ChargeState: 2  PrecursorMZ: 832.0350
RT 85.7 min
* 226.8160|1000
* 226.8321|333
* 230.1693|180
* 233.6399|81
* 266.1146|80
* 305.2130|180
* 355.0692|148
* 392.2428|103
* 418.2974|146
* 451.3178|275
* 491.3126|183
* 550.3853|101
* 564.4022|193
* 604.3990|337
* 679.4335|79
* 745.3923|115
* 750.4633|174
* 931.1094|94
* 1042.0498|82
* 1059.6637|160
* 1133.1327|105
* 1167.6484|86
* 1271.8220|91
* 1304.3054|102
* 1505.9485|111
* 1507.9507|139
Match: (+304.21)-SVLPIVADIK(+304.21) (confidence 99%)
Formula: C65[13C]14H137N13[15N]4O20
Mass error: -1.3 ppm
Explained intensity: 38%
Labelled peaks:
305.21	tag ion
392.24	b1
451.32	y1
491.31	b2
564.40	y2
604.40	b3
679.43	y3
750.46	y4
1059.66	y7
1271.82	y9

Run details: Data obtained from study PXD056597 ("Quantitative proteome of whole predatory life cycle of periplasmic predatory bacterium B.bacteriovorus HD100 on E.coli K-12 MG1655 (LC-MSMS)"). The sample was prepared from Bdellovibrio bacteriovorus HD100. The sample: strain: HD100 and K-12 MG1655; material: cell pellet; genotype: wild type; medium: Ca/HEPES buffer. Protease used: trypsin. The mass spectrometer used for acquisition was Orbitrap Fusion Lumos.